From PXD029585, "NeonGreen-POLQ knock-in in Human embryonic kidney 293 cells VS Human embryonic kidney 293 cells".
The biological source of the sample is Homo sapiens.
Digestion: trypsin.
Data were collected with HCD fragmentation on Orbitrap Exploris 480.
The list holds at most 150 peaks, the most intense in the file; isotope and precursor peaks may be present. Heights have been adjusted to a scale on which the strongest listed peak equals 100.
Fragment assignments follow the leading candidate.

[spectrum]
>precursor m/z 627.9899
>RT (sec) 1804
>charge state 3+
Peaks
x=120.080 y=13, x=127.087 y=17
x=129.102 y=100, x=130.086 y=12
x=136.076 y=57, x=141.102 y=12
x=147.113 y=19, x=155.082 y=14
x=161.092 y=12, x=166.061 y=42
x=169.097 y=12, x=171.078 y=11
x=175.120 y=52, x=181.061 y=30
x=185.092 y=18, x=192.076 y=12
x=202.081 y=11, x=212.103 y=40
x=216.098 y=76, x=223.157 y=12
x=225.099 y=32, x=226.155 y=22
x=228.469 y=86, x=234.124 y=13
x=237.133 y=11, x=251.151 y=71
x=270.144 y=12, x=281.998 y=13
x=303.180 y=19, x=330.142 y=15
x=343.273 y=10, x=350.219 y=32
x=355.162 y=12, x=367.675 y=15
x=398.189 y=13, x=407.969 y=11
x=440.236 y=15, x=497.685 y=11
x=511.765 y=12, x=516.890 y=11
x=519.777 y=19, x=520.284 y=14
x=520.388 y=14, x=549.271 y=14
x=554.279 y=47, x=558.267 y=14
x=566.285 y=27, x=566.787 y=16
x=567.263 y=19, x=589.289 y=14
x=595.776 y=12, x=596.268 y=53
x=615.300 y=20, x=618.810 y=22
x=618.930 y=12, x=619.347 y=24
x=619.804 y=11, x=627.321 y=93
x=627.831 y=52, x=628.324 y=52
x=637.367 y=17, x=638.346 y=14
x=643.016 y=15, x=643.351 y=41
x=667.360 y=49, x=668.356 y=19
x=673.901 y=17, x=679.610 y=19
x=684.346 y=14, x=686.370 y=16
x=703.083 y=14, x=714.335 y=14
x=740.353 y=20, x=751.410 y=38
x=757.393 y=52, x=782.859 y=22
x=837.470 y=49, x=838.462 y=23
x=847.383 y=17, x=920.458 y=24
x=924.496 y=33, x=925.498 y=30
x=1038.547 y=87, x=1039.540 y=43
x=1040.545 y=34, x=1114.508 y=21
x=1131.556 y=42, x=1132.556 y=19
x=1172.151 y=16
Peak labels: 136.076 immonium Y, 175.120 y1, 223.157 a2, 251.151 b2, 350.219 b3, 554.279 b10-18^2+, 566.285 y10^2+, 566.787 y10^2+ isotope, 637.367 b6, 643.351 y6, 751.410 b7, 757.393 y7, 920.458 y8, 1131.556 y10, 1132.556 y10 isotope
Putative peptide: IHVSTVNPNYNGGEPKR
ID confidence: very strong
Mods: none
Theoretical neutral mass: 1880.9493 Da
Bonds covered: 8 of 16
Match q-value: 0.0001
Protein's organism: Homo sapiens
Measured neutral mass: 1880.948 Da